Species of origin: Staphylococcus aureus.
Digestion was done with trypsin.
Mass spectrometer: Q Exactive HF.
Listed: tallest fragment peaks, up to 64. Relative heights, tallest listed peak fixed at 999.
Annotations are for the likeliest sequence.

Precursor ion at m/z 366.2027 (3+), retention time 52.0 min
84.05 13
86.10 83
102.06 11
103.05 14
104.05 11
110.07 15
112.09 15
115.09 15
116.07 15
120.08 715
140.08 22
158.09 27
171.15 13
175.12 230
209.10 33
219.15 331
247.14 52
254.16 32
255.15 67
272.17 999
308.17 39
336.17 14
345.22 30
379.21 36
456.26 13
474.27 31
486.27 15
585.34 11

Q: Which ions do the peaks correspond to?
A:
175.12,y1 +R
345.22,y3 +AV
474.27,y4 +E
209.10,b2 +AH
308.17,b3 +V
379.21,b4 +A
158.09,y1-NH3
456.26,y4-H2O
84.05,imm(E-H2O)
86.10,imm(L/I)
102.06,imm(E)
104.05,imm(M)
110.07,imm(H)
112.09,imm(R-NH3)

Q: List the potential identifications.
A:
* AHVAMIEAVR	very strong

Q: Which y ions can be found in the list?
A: y1, y3 and y4.

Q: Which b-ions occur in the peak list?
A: b2, b3 and b4.